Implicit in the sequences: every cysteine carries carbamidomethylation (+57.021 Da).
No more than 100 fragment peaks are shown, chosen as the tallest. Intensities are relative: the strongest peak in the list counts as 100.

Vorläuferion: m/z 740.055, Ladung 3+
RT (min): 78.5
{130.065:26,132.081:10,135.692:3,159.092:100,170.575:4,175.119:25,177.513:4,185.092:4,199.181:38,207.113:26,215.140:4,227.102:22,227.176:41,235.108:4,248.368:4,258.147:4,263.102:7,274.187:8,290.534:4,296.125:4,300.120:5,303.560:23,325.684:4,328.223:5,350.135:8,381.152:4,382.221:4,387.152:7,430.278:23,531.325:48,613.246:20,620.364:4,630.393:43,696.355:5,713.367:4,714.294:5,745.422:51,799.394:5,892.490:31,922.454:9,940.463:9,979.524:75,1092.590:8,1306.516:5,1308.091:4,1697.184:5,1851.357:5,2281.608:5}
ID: LLTPSDSPEWLSFDVTGVVR (very strong)
PTMs: none
Chemical formula: C101H156N24O32
Intensity explained: 81%
Cleavages seen: 11 of 19
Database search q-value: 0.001
Protein match: Transforming growth factor beta-1 proprotein (TGFB1, O19011)
Ions assigned: imm. W = 159.09 | y1 = 175.12 | int PS = 185.09 | a2 = 199.18 | int SF-CO = 207.11 | int LT = 215.14 | int PE = 227.10 | b2 = 227.18 | int SF = 235.11 | int VTG = 258.15 | int FD = 263.10 | y2 = 274.19 | int PSD = 300.12 | b3 = 328.22 | int SFD = 350.14 | int PSDS = 387.15 | y4 = 430.28 | y5 = 531.33 | int PSDSPE = 613.25 | y6 = 630.39 | b7-H2O = 696.36 | y7 = 745.42 | y8 = 892.49 | b9-H2O = 922.45 | b9 = 940.46 | y9 = 979.52

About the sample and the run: The sample derives from Equus caballus. Conditions of this sample: material: dentin. The proteins had been digested by trypsin. The instrument was Q Exactive HF.